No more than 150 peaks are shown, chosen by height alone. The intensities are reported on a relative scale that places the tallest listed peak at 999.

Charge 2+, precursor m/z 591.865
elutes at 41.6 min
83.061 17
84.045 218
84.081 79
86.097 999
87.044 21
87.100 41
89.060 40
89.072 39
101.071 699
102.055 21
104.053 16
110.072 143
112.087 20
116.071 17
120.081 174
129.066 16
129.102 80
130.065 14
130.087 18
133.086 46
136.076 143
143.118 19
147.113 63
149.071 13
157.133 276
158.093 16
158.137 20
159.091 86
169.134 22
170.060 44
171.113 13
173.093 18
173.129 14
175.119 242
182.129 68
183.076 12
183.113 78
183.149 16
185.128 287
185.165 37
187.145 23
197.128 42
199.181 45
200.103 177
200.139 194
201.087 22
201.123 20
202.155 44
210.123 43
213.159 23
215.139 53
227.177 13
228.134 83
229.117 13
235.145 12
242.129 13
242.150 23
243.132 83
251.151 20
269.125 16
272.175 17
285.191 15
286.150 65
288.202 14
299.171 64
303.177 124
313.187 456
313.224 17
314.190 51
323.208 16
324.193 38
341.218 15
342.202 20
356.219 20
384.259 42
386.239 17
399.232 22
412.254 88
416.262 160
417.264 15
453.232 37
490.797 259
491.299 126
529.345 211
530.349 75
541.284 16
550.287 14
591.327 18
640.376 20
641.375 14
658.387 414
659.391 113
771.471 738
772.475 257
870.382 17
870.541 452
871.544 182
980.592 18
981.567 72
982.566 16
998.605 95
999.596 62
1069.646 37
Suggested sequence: LAQVIELLQR (prob. 99%)
PTMs: none
Molecular formula: C53H95N15O15
Explained intensity: 81%
Backbone bonds with an ion: 8 of 9
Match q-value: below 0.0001
Measured neutral mass: 1181.715 Da
Marked peaks: 84.045 immonium E-H2O | 86.097 immonium L/I | 87.100 immonium L/I M+1 | 101.071 immonium Q | 102.055 immonium E | 112.087 immonium R-NH3 | 157.133 a2 | 158.093 y1-NH3 | 158.137 a2 M+1 | 175.119 y1 | 185.128 b2 | 185.165 internal VI-CO | 199.181 internal LL-CO | 200.103 internal AQ | 200.139 internal QV-CO | 213.159 internal VI | 215.139 internal IE-CO | 227.177 internal LL | 228.134 internal QV | 242.150 internal LQ | 243.132 internal IE | 285.191 a3 | 286.150 y2-NH3 | 299.171 internal AQV | 303.177 y2 | 313.187 b3 | 314.190 b3 M+1 | 324.193 internal VIE-H2O | 341.218 internal QVI | 342.202 internal VIE | 356.219 internal IEL | 384.259 a4 | 386.239 y6++ | 399.232 y3-NH3 | 412.254 b4 | 416.262 y3 | 417.264 y3 M+1 | 490.797 y8-H2O++ | 491.299 y8-H2O++ M+1 | 529.345 y4 | 530.349 y4 M+1 | 640.376 y5-H2O | 641.375 y5-H2O M+1 | 658.387 y5 | 659.391 y5 M+1 | 771.471 y6 | 772.475 y6 M+1 | 870.541 y7 | 871.544 y7 M+1 | 980.592 y8-H2O | 981.567 y8-NH3 | 982.566 y8-NH3 M+1 | 998.605 y8

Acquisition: The proteins had been digested by trypsin. Data were collected on Q Exactive.